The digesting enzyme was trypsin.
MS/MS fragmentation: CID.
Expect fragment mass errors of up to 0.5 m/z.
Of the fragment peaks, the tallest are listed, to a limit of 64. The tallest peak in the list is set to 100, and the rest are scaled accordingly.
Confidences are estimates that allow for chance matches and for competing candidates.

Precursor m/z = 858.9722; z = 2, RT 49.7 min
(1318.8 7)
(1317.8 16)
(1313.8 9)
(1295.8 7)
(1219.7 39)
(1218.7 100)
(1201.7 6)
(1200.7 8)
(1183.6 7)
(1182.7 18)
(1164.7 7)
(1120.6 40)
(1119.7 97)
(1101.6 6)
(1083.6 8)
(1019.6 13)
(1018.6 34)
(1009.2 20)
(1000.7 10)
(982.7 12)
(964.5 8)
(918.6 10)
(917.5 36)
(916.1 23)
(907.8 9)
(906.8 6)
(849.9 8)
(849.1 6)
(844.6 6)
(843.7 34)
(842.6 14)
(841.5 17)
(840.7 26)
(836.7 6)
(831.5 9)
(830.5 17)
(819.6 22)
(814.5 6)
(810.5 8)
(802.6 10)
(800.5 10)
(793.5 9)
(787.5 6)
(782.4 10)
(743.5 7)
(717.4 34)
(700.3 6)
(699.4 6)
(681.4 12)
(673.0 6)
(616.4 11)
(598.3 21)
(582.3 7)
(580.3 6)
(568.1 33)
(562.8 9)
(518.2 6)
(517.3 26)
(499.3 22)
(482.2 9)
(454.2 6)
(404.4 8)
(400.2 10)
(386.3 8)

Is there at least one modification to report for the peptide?
No modifications to list.

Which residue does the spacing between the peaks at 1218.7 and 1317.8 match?
Here the gap is 99.1, a match for valine (V) with its residue mass of 99.1.

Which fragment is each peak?
404.4: y3 | 517.3: y4 | 616.4: y5 | 717.4: y6 | 830.5: y7 | 917.5: y8 | 1018.6: y9 | 1119.7: y10 | 1218.7: y11 | 1317.8: y12 | 400.2: b4 | 499.3: b5 | 598.3: b6 | 800.5: b8 | 1313.8: b13 | 386.3: y3-H2O | 700.3: y6-NH3 | 482.2: b5-NH3 | 580.3: b6-H2O | 681.4: b7-H2O | 782.4: b8-H2O | 1083.6: b11-H2O | 1182.7: b12-H2O | 1295.8: b13-H2O | 1200.7: b12 or y11-H2O | 849.9: p-H2O^2 | 518.2: y4 isotope | 831.5: y7 isotope | 918.6: y8 isotope | 1019.6: y9 isotope | 1120.6: y10 isotope | 1219.7: y11 isotope | 1318.8: y12 isotope

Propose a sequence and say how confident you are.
{"VGDQVVTTSITVLEQK": 0.99}